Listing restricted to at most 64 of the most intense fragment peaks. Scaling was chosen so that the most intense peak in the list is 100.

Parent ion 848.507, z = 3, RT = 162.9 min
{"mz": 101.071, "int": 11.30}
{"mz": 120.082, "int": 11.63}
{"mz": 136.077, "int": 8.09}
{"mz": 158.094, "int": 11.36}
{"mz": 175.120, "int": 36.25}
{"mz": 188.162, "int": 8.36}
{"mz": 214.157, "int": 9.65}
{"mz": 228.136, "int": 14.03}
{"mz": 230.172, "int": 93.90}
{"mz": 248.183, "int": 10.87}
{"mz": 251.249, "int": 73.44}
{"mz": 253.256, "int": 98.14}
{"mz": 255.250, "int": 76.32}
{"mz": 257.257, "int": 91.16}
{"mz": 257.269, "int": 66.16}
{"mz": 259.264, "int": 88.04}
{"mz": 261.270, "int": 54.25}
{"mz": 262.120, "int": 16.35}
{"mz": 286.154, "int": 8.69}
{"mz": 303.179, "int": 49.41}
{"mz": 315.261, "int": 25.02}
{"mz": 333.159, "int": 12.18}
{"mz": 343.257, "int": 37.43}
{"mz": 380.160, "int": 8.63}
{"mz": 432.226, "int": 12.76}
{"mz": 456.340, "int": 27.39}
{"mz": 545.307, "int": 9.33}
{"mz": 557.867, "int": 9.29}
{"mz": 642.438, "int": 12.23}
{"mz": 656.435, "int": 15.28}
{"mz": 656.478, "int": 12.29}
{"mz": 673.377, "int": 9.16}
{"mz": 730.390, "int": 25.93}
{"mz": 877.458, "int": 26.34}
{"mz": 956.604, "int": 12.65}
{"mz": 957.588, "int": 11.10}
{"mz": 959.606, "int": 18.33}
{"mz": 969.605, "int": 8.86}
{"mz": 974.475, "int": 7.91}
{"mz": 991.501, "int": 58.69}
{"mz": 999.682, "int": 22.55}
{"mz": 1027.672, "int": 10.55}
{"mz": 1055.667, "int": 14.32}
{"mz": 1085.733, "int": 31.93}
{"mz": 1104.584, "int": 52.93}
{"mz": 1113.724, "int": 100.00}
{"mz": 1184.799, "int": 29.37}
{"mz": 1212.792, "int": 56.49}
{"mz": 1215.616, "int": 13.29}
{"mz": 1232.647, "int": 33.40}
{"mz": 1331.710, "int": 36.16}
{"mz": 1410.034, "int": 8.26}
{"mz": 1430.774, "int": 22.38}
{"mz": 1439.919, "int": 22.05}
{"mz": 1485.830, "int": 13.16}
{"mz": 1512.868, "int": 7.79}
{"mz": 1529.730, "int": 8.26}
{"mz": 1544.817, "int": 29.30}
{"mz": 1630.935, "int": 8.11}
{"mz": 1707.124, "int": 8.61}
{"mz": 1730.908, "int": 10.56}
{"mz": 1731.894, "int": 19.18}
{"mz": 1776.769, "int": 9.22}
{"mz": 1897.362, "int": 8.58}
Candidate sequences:
1) (tmt)-LIK(tmt)WNVVQINFGQIEQR 99%
PTMs: a TMT 6/10/11-plex tag on the N-terminus and a TMT 6/10/11-plex tag on K3 | Calculated monoisotopic mass: 2542.4790 Da | Matched intensity: 55% | Bonds covered: 15 of 16 | Protein: Uncharacterized protein (MGAL_10B050894, A0A8B6H2S7) | Position in protein: 150-166 | Taxon: Mytilus galloprovincialis | Order not shown by the fragments: G12-Q13
Explained peaks:
{"mz": 101.071, "int": 11.30} <Q immonium>
{"mz": 120.082, "int": 11.63} <F immonium>
{"mz": 136.077, "int": 8.09} <n/a>
{"mz": 158.094, "int": 11.36} <y1-NH3+>
{"mz": 175.120, "int": 36.25} <y1+>
{"mz": 188.162, "int": 8.36} <n/a>
{"mz": 214.157, "int": 9.65} <n/a>
{"mz": 228.136, "int": 14.03} <VQ internal>
{"mz": 230.172, "int": 93.90} <cleaved tag>
{"mz": 248.183, "int": 10.87} <n/a>
{"mz": 251.249, "int": 73.44} <n/a>
{"mz": 253.256, "int": 98.14} <n/a>
{"mz": 255.250, "int": 76.32} <n/a>
{"mz": 257.257, "int": 91.16} <n/a>
{"mz": 257.269, "int": 66.16} <n/a>
{"mz": 259.264, "int": 88.04} <n/a>
{"mz": 261.270, "int": 54.25} <n/a>
{"mz": 262.120, "int": 16.35} <NF internal>
{"mz": 286.154, "int": 8.69} <y2-NH3+>
{"mz": 303.179, "int": 49.41} <y2+>
{"mz": 315.261, "int": 25.02} <a1+>
{"mz": 333.159, "int": 12.18} <FGQ internal>
{"mz": 343.257, "int": 37.43} <b1+>
{"mz": 380.160, "int": 8.63} <n/a>
{"mz": 432.226, "int": 12.76} <y3+>
{"mz": 456.340, "int": 27.39} <b2+>
{"mz": 545.307, "int": 9.33} <y4+>
{"mz": 557.867, "int": 9.29} <n/a>
{"mz": 642.438, "int": 12.23} <n/a>
{"mz": 656.435, "int": 15.28} <b7++>
{"mz": 656.478, "int": 12.29} <n/a>
{"mz": 673.377, "int": 9.16} <n/a>
{"mz": 730.390, "int": 25.93} <y6+>
{"mz": 877.458, "int": 26.34} <y7+>
{"mz": 956.604, "int": 12.65} <n/a>
{"mz": 957.588, "int": 11.10} <n/a>
{"mz": 959.606, "int": 18.33} <n/a>
{"mz": 969.605, "int": 8.86} <n/a>
{"mz": 974.475, "int": 7.91} <y8-NH3+>
{"mz": 991.501, "int": 58.69} <y8+>
{"mz": 999.682, "int": 22.55} <b4+>
{"mz": 1027.672, "int": 10.55} <n/a>
{"mz": 1055.667, "int": 14.32} <n/a>
{"mz": 1085.733, "int": 31.93} <a5+>
{"mz": 1104.584, "int": 52.93} <y9+>
{"mz": 1113.724, "int": 100.00} <b5+>
{"mz": 1184.799, "int": 29.37} <a6+>
{"mz": 1212.792, "int": 56.49} <b6+>
{"mz": 1215.616, "int": 13.29} <y10-NH3+>
{"mz": 1232.647, "int": 33.40} <y10+>
{"mz": 1331.710, "int": 36.16} <y11+>
{"mz": 1410.034, "int": 8.26} <n/a>
{"mz": 1430.774, "int": 22.38} <y12+>
{"mz": 1439.919, "int": 22.05} <b8+>
{"mz": 1485.830, "int": 13.16} <n/a>
{"mz": 1512.868, "int": 7.79} <n/a>
{"mz": 1529.730, "int": 8.26} <n/a>
{"mz": 1544.817, "int": 29.30} <y13+>
{"mz": 1630.935, "int": 8.11} <n/a>
{"mz": 1707.124, "int": 8.61} <n/a>
{"mz": 1730.908, "int": 10.56} <y14+>
{"mz": 1731.894, "int": 19.18} <n/a>
{"mz": 1776.769, "int": 9.22} <n/a>
{"mz": 1897.362, "int": 8.58} <n/a>

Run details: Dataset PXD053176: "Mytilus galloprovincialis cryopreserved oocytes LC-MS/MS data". Organism: Mytilus galloprovincialis. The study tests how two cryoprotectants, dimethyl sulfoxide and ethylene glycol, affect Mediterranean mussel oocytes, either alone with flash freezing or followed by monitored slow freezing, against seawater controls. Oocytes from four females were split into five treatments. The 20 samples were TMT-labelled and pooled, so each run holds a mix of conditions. Conditions of this sample: material: oocytes; multiplexed conditions: seawater control, DMSO 1.5 M, ethylene glycol 1.5 M, each cryoprotectant with flash freezing or monitored slow freezing; fraction: 8. Digestion: trypsin. MS/MS acquired on LTQ Orbitrap Elite.